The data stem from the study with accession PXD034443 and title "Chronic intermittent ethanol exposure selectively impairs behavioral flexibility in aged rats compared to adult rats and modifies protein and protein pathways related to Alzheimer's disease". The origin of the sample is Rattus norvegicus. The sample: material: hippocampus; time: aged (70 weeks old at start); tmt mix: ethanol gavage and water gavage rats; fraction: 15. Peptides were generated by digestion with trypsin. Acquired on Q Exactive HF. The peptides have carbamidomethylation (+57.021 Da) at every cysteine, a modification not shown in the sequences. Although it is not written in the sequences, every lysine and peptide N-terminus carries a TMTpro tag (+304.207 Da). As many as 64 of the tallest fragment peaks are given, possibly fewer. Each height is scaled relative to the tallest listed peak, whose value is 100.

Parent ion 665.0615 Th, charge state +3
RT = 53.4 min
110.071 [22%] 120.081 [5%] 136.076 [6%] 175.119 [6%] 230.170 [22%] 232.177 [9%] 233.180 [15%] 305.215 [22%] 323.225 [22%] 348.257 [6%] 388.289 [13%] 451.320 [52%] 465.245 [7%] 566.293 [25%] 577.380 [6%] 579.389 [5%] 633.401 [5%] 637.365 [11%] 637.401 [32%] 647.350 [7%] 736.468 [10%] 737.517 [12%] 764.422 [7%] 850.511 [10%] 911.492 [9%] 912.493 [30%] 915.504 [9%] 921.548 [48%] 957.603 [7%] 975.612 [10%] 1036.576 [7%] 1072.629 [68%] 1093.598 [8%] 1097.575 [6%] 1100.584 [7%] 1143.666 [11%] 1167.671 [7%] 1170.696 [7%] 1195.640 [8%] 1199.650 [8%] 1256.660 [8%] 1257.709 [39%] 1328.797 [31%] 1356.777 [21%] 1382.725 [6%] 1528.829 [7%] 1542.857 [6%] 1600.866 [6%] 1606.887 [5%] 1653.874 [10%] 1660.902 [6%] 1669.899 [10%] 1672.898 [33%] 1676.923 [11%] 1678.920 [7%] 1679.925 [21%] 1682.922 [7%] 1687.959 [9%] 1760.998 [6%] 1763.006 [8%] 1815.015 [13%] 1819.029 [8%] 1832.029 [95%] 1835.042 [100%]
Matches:
  KYGN[Deamidated]ANVWK (0.99)
Calculated mass: 1992.1614 Da | Matched intensity: 34% | Bond coverage: 8 of 8 | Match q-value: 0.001 | Neutral mass: 1992.163 Da
Explained peaks: y1 = 451.320 | y2 = 637.401 | y3 = 736.468 | y4 = 850.511 | y5 = 921.548 | y6 = 1036.576 | y7 = 1093.598 | y8 = 1256.660 | b1 = 737.517 | b3 = 957.603 | b4 = 1072.629 | b5 = 1143.666 | b6 = 1257.709 | b7 = 1356.777 | b8 = 1542.857 | imm(Y) = 136.076 | tag ion = 305.215